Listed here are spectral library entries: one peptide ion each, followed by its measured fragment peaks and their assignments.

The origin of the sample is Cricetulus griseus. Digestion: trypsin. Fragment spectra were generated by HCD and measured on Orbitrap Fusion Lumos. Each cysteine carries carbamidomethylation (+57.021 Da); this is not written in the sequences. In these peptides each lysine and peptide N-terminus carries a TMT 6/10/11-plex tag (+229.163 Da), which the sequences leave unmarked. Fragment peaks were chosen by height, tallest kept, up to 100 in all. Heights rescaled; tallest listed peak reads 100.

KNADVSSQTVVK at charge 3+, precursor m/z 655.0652
  173.129/2 = int(TV-CO)
  173.150/2
  178.259/3
  201.124/2 = int(TV)
  216.098/2 = int(SQ)
  220.150/1
  222.157/1
  230.170/21 = cleaved tag
  248.181/3
  280.221/2
  294.218/2 = b1++
  299.135/1
  321.226/1
  337.242/2
  351.240/3 = b2++
  372.761/5
  375.274/2
  376.277/33 = y1
  386.168/1
  386.759/3 = b3++
  395.272/1
  395.764/2
  408.279/7
  443.770/8
  444.271/100 = b4++
  474.342/2
  475.345/37 = y2
  479.809/4
  493.807/14 = b5++
  515.327/2
  523.325/6
  528.317/4 = b6-H2O++
  536.822/1
  537.323/19 = b6++
  557.836/2
  562.828/2
  566.841/7
  571.833/8 = b7-H2O++
  574.414/19 = y3
  580.345/3
  580.839/10 = b7++
  587.429/3 = b1
  589.352/12
  621.865/3
  630.370/1
  630.870/11
  635.862/9 = b8-H2O++
  643.388/1
  644.367/2
  644.868/18 = b8++
  649.061/5 = precursor-H2O+++
  649.391/8 = precursor-NH3+++
  657.450/1 = y4-H2O
  672.882/2
  673.382/4
  675.461/22 = y4
  681.394/4
  685.885/1
  686.386/19 = b9-H2O++
  695.392/12 = b9++
  701.471/2 = b2
  721.923/1
  729.410/3
  730.412/3
  730.929/1
  731.412/3
  732.420/3
  733.417/5
  735.920/3 = b10-H2O++
  744.926/3 = b10++
  772.510/2 = b3
  786.493/5 = y5-NH3
  794.461/1 = b11++
  803.520/5 = y5
  867.512/1
  886.532/2
  887.536/17 = b4
  890.552/8 = y6
  894.524/2
  895.024/3
  903.032/5
  903.533/8
  905.036/10
  977.584/9 = y7
  986.605/5 = b5
  1045.642/2 = a6
  1073.637/5 = b6
  1076.653/6 = y8
  1132.674/2 = a7
  1142.659/3 = b7-H2O
  1160.669/4 = b7
  1191.679/2 = y9
  1288.727/3 = b8
  1371.765/1 = b9-H2O
  1376.759/2 = y11
  1389.775/2 = b9
  1648.936/2
  1650.929/1
  1652.948/2
  1654.943/3
Assignment confidence: near certain, 99%

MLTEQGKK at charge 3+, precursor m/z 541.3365
  155.126/4
  156.123/4
  158.130/2
  158.136/2
  173.150/6
  175.119/2
  175.156/3
  178.257/5
  178.264/10
  186.153/5
  188.160/3
  229.167/3
  230.170/72 = cleaved tag
  248.181/13
  333.216/12 = a1
  361.212/20 = b1
  373.253/2
  373.754/2
  376.277/18 = y1
  387.250/8
  395.782/3 = y3++
  429.794/3
  430.296/5
  433.297/2
  443.793/2
  444.293/5
  446.300/2 = a2
  451.297/2 = y4-NH3++
  459.811/12 = y4++
  463.308/3
  473.329/3
  474.295/13 = b2
  479.329/2
  479.831/3
  493.828/3
  524.332/6 = y5++
  526.661/5
  531.317/2
  534.346/3
  535.011/2
  535.347/3
  535.663/4 = precursor-NH3+++
  574.856/17 = y6++
  575.343/7 = b3
  609.868/2
  623.866/5 = b7++
  630.897/3
  631.398/23 = y7++
  632.871/11
  633.430/5
  635.393/7
  635.440/4
  654.374/2
  656.384/2
  657.382/2
  676.391/4 = a4
  696.919/20
  704.385/11 = b4
  710.925/3
  717.923/2
  721.412/2
  723.928/5
  724.427/7
  725.431/8
  732.454/9
  732.937/100
  744.461/2
  747.940/2
  761.487/3
  763.498/3
  790.555/6 = y3
  804.450/2 = a5
  832.444/8 = b5
  890.531/3
  892.541/2
  906.491/2
  918.615/4 = y4
  926.562/3
  927.565/3
  991.578/5
  993.589/4
  1047.656/2 = y5
  1089.596/3
  1091.608/4
  1104.663/7
  1106.671/6
  1107.601/2
  1109.616/2
  1148.704/4 = y6
  1235.704/6
  1237.713/4
  1289.723/4
  1293.749/2
  1294.736/4
  1295.738/4
  1306.765/2
  1307.740/35
  1310.771/2
  1311.761/31
  1313.755/17
Assignment confidence: near certain, 99%

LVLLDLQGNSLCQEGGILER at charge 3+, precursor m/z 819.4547
  120.081/38
  136.076/30
  141.102/5
  155.081/5
  158.092/5 = y1-NH3
  159.092/29
  167.082/6
  169.097/6
  169.134/7
  171.113/6
  173.128/6
  173.150/6
  175.119/27 = y1
  178.259/50
  178.266/13
  181.097/5
  183.113/6
  183.149/5
  186.153/5
  187.108/6
  188.160/5
  197.128/6
  199.108/9
  201.123/9
  211.144/5
  212.103/7
  215.139/6
  216.098/5
  226.119/12
  227.103/10
  228.134/9 = int(GGI)
  229.118/7
  230.170/100 = cleaved tag
  242.150/5
  243.134/6
  248.181/63
  297.156/5
  304.162/5 = y2
  315.260/8 = a1
  322.188/22
  339.204/5
  343.255/17 = b1
  358.229/7
  376.276/45
  390.715/5
  417.246/9 = y3
  442.323/18 = b2
  447.312/5
  456.338/6
  463.307/11
  472.297/6
  473.330/5
  475.343/5
  489.360/6
  504.770/7
  505.319/6
  529.319/7
  547.311/10
  555.407/27 = b3
  572.398/7
  576.393/6
  586.340/12
  619.367/7
  642.402/5
  644.373/20 = y6
  668.491/15 = b4
  669.377/5
  675.370/35
  677.382/10
  680.445/19
  687.388/14
  689.475/7
  706.398/19
  721.386/6
  737.467/5
  768.440/5
  773.415/11 = y7
  781.493/10
  783.518/73 = b5
  786.457/11
  792.425/11
  845.473/5
  857.492/7
  894.578/11
  896.602/15 = b6
  901.474/12 = y8
  905.509/5
  928.526/5
  972.538/7
  1023.619/9
  1024.660/12 = b7
  1034.551/6
  1057.570/9
  1059.573/5
  1061.504/26 = y9
  1076.532/7
  1174.591/10 = y10
  1261.622/8 = y11
  1284.731/10
  1432.688/9 = y13
Assignment confidence: near certain, 99%